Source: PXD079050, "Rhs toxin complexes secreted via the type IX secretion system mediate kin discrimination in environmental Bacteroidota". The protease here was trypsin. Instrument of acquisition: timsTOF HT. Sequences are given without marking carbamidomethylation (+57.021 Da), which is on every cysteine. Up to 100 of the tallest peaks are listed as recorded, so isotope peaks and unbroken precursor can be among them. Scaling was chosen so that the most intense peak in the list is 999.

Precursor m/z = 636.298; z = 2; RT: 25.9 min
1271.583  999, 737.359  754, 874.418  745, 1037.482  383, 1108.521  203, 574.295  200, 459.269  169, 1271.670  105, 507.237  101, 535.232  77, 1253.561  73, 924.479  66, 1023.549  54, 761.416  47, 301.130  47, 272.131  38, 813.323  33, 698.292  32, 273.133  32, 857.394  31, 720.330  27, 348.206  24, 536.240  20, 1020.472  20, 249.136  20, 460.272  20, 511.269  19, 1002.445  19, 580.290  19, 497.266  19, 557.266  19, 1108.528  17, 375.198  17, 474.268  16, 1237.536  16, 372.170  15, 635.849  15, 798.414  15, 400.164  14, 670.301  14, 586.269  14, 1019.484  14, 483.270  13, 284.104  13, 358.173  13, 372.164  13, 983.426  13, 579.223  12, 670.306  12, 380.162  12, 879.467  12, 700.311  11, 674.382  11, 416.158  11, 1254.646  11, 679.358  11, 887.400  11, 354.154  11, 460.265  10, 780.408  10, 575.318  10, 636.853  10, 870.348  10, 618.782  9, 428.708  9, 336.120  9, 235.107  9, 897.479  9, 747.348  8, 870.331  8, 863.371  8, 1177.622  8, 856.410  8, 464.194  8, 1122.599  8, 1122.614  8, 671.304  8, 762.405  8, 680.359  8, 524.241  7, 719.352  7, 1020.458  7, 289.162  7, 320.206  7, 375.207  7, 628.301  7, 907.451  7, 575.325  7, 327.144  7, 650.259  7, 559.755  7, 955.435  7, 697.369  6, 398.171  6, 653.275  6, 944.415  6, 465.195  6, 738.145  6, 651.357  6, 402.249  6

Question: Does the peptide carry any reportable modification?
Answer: No modifications to list.

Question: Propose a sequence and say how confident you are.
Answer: YAYHYDGLNR (confidence 99%)

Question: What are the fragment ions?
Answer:
235.107  b(2)
273.133  int YH-CO
289.162  y(2)
301.130  int YH
336.120  int YDG
372.170  int AYH
380.162  b(3)-H2O
398.171  b(3)
402.249  y(3)
416.158  int HYD
428.708  y(7)-H2O 2+
459.269  y(4)
460.272  y(4) isotope
464.194  int YHY
507.237  a(4)
535.232  b(4)
536.240  b(4) isotope
557.266  y(5)-NH3
574.295  y(5)
579.223  int YHYD
670.301  a(5)
671.304  a(5) isotope
698.292  b(5)
719.352  y(6)-H2O
720.330  y(6)-NH3
737.359  y(6)
813.323  b(6)
856.410  y(7)-H2O
857.394  y(7)-NH3
870.348  b(7)
874.418  y(7)
955.435  a(8)
983.426  b(8)
1020.458  y(8)-NH3
1037.482  y(8)
1108.521  y(9)
1271.583  precursor

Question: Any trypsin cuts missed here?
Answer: Zero.

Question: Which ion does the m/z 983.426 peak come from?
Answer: m/z 983.426 is labelled b(8), which refers to the first 8 residues (YAYHYDGL), charge 1+.

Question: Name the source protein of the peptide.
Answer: RHS repeat-associated core domain-containing protein (D1632_16575, A0A3M7L763), residues 602 to 611; it is shared, with other genes numbering 4.

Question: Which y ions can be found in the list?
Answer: y2, y3, y4, y5, y6, y7, y8 and y9.